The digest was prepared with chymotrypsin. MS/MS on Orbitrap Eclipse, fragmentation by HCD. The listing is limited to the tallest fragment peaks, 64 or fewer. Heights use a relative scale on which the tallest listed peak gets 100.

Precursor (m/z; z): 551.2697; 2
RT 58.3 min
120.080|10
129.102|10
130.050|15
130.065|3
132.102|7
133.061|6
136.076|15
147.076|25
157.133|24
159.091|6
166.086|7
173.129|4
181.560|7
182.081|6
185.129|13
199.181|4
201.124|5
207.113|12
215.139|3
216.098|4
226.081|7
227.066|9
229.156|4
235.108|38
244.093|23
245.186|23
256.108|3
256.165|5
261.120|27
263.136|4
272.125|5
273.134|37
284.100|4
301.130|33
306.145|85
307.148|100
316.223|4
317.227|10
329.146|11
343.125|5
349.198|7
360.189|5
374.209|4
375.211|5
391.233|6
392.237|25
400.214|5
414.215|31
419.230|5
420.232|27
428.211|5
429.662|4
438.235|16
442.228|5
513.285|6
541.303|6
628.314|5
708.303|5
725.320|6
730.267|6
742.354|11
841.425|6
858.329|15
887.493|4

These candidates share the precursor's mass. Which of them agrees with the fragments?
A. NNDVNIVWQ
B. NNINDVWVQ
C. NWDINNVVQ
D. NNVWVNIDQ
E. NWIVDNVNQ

Answer E: NWIVDNVNQ. Number of matched b and y ions: 1 for A, 1 for B, 2 for C, 1 for D and 9 for E.

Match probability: 99%
Fragment assignments: 147.076 [y1] | 261.120 [y2] | 360.189 [y3] | 301.130 [b2] | 414.215 [b3] | 513.285 [b4] | 628.314 [b5] | 742.354 [b6] | 841.425 [b7] | 130.050 [y1-NH3] | 244.093 [y2-NH3] | 284.100 [b2-NH3] | 725.320 [b6-NH3] | 273.134 [a2] | 329.146 [internal VDN] | 442.228 [internal IVDN] | 159.091 [imm W]